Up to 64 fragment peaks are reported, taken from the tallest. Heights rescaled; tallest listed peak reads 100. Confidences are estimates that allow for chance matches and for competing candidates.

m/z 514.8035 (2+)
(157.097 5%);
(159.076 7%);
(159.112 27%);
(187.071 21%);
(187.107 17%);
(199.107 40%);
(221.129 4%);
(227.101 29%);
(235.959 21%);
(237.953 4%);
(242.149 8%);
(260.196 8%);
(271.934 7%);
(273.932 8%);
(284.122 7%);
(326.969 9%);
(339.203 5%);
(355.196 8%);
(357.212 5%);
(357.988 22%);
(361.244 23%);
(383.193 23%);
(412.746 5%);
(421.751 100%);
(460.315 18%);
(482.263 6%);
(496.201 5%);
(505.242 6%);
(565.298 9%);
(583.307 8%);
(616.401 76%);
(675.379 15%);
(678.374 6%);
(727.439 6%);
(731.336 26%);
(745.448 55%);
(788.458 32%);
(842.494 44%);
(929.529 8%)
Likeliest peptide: VSPEGVVTLK (0.99)
Monoisotopic mass: 1027.5914 Da
Matched intensity: 73%
Bonds covered: 7 of 9
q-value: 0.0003
Residues whose order the peaks leave open: G5-V6, L9-K10
Identified fragments:
(157.097 5%) int(GV);
(159.076 7%) int(EG-CO);
(159.112 27%) a2;
(187.071 21%) int(EG);
(187.107 17%) b2;
(199.107 40%) int(PE-CO);
(221.129 4%) unassigned;
(227.101 29%) int(PE);
(235.959 21%) unassigned;
(237.953 4%) unassigned;
(242.149 8%) unassigned;
(260.196 8%) y2;
(271.934 7%) unassigned;
(273.932 8%) unassigned;
(284.122 7%) int(PEG);
(326.969 9%) unassigned;
(339.203 5%) unassigned;
(355.196 8%) unassigned;
(357.212 5%) int(GVVT);
(357.988 22%) unassigned;
(361.244 23%) y3;
(383.193 23%) int(PEGV);
(412.746 5%) y8-H2O 2+;
(421.751 100%) y8 2+;
(460.315 18%) y4;
(482.263 6%) int(PEGVV);
(496.201 5%) unassigned;
(505.242 6%) unassigned;
(565.298 9%) unassigned;
(583.307 8%) int(PEGVVT);
(616.401 76%) y6;
(675.379 15%) unassigned;
(678.374 6%) unassigned;
(727.439 6%) y7-H2O;
(731.336 26%) unassigned;
(745.448 55%) y7;
(788.458 32%) unassigned;
(842.494 44%) y8;
(929.529 8%) y9

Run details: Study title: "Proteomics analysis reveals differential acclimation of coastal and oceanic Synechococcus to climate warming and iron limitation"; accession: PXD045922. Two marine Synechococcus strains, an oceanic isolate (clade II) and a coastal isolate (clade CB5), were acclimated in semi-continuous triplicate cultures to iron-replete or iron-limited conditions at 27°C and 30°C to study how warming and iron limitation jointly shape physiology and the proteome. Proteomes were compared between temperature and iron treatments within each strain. Sample details: organism: Synechococcus sp; material: cells; medium: Aquil synthetic seawater. For digestion, trypsin was used. The data come from Q Exactive.